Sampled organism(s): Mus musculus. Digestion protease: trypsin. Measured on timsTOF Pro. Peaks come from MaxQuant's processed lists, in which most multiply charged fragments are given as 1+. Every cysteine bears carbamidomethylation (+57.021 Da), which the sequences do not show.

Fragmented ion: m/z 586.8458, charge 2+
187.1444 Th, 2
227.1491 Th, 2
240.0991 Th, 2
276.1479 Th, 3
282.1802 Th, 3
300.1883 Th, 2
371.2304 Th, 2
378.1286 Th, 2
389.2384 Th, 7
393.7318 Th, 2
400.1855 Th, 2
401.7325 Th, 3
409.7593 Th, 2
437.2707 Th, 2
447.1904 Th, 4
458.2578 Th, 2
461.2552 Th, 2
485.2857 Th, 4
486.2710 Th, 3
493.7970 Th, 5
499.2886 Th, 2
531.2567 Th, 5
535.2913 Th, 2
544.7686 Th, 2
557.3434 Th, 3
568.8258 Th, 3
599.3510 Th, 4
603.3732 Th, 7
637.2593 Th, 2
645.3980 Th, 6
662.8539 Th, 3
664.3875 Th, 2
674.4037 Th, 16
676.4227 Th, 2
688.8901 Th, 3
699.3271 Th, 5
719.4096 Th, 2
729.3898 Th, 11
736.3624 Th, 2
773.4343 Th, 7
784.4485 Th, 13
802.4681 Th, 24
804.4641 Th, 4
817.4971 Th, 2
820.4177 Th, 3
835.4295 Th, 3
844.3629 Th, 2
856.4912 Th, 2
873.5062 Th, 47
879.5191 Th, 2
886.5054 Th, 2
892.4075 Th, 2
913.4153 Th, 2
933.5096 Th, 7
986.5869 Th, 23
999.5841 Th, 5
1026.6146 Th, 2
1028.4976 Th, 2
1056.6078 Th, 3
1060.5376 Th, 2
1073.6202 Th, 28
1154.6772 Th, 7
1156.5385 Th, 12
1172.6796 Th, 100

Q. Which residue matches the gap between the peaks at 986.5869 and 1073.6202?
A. The match is serine (S): gap 87.0333, residue mass 87.0320.

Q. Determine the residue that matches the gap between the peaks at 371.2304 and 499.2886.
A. Gap 128.0582: glutamine (Q), residue mass 128.0586.

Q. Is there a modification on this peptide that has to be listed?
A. Yes, report hydroxyisobutyrylation on K7.

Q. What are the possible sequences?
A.
  VSLAQAK[hydroxyisobutyryl]IEK - fairly high

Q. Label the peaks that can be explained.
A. [(1172.6796, "precursor"), (873.5062, "y7"), (1073.6202, "y9"), (802.4681, "y6"), (986.5869, "y8"), (674.4037, "y5"), (784.4485, "b7"), (603.3732, "y4"), (389.2384, "y3"), (493.7970, "y8^2+"), (485.2857, "y8-NH3^2+"), (282.1802, "b3-H2O"), (401.7325, "y6^2+"), (1056.6078, "y9-NH3"), (856.4912, "y7-NH3"), (499.2886, "b5"), (879.5191, "b8-H2O"), (300.1883, "b3"), (371.2304, "b4")]